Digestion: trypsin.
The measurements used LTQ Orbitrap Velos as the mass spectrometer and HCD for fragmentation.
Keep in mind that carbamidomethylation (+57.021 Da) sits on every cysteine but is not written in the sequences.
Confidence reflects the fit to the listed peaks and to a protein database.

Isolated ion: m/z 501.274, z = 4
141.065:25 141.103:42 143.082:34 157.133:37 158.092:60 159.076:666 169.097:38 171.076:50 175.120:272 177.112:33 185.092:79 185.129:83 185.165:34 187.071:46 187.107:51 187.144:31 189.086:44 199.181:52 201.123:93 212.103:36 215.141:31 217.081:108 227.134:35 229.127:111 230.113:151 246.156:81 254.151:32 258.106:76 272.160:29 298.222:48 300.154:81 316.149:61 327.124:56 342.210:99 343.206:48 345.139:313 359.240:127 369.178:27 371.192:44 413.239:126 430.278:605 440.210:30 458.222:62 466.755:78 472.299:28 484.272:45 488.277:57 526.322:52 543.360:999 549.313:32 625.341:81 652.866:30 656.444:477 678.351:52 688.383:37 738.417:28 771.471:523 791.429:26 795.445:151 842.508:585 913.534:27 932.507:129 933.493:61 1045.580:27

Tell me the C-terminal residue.
The residue is arginine (R).

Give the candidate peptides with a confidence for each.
{"TDVLTPAGTTIHGLHALER": "99%"}

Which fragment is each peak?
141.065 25 ?
141.103 42 ?
143.082 34 ?
157.133 37 ?
158.092 60 y1-NH3
159.076 666 ?
169.097 38 ?
171.076 50 ?
175.120 272 y1
177.112 33 ?
185.092 79 ?
185.129 83 ?
185.165 34 ?
187.071 46 ?
187.107 51 ?
187.144 31 ?
189.086 44 a2
199.181 52 ?
201.123 93 ?
212.103 36 ?
215.141 31 ?
217.081 108 b2
227.134 35 ?
229.127 111 ?
230.113 151 ?
246.156 81 ?
254.151 32 ?
258.106 76 ?
272.160 29 ?
298.222 48 ?
300.154 81 ?
316.149 61 b3
327.124 56 ?
342.210 99 ?
343.206 48 ?
345.139 313 ?
359.240 127 ?
369.178 27 ?
371.192 44 ?
413.239 126 ?
430.278 605 ?
440.210 30 ?
458.222 62 ?
466.755 78 y8 2+
472.299 28 ?
484.272 45 ?
488.277 57 y4
526.322 52 ?
543.360 999 ?
549.313 32 ?
625.341 81 y5
652.866 30 y12 2+
656.444 477 ?
678.351 52 ?
688.383 37 y13 2+
738.417 28 y6
771.471 523 ?
791.429 26 ?
795.445 151 y7
842.508 585 ?
913.534 27 ?
932.507 129 y8
933.493 61 ?
1045.580 27 y9
Likely also present: SAADIIALAR/2 at m/z 500.79, with b2 159.076, b3 230.113, y2 246.156, b4 345.139, y3 359.240, y4 430.278, b5 458.222, y5 543.360, y6 656.444, y7 771.471, y8 842.508